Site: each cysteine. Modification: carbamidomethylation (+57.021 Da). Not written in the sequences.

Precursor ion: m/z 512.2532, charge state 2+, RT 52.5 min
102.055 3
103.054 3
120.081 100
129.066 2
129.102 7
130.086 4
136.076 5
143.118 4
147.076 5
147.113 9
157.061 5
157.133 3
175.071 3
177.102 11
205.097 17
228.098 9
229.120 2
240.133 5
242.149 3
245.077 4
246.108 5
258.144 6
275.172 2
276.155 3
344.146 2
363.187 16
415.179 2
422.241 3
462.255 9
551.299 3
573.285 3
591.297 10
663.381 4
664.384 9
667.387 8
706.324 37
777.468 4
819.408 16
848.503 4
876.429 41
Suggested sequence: FGIDEVSEK 99%
Mods: none; Elemental formula: C45H70N10O17; Monoisotopic mass: 1022.4920 Da; Explained intensity: 77%; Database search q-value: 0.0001; Measured neutral mass: 1022.492 Da
Fragment assignments: 102.06: imm(E); 120.08: imm(F); 129.10: y1-H2O; 130.09: y1-NH3; 147.11: y1; 177.10: a2; 205.10: b2; 229.12: internal ID; 245.08: internal DE; 258.14: y2-H2O; 276.16: y2; 344.15: internal DEV; 363.19: y3; 415.18: internal GIDE; 462.26: y4; 573.29: y5-H2O; 591.30: y5; 706.32: y6; 819.41: y7; 876.43: y8

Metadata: Organism: Marchantia polymorpha. Conditions of this sample: run type: fraction series; material: thallus with rhizoids; pooled conditions: Tak-1, Tak-2, Mpfer-1, Mpmri-1; extract: strong cation exchange fractionation; fraction: SCX fraction 5. The proteins underwent trypsin digestion. The instrument in this experiment was Q Exactive Plus; ions were fragmented by HCD.